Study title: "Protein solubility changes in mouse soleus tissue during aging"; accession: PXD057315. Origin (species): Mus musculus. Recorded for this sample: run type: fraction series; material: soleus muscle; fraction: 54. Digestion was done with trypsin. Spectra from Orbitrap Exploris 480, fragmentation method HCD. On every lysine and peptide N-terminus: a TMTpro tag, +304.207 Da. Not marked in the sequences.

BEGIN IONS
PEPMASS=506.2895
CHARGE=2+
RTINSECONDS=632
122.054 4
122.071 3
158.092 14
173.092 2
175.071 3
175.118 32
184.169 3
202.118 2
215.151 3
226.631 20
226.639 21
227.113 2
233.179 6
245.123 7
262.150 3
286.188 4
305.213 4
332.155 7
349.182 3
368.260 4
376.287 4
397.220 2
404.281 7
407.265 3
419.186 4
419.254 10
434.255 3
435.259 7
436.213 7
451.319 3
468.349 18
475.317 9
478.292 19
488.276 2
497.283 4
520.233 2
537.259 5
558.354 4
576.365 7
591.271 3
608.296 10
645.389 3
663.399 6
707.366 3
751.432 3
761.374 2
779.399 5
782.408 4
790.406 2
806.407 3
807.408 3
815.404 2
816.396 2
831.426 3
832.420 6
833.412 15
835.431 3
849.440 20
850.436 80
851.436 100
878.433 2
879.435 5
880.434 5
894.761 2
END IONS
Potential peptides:
* VATSSSR | confident, 99%
Modifications: only the fixed ones; Formula: C35[13C]7H75N11[15N]2O15; Calculated mass: 1010.5681 Da; Error: -3.6 ppm; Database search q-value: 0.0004; Protein match: Xin actin-binding repeat-containing protein 2 (Xirp2, Q4U4S6); Protein positions: 3168-3174; Precursor neutral mass: 1010.564 Da; Order taken from the database: none
Assigned peaks: y1-NH3 158.092, y1 175.118, y2-NH3 245.123, y2 262.150, whole tag 305.213, y3-NH3 332.155, y3 349.182, a1 376.287, b1 404.281, y4-NH3 419.186, y4 436.213, b2 475.317, p-H2O 2+ 497.283, y5-NH3 520.233, y5 537.259, b3-H2O 558.354, b3 576.365, y6-NH3 591.271, y6 608.296, b4-H2O 645.389, b4 663.399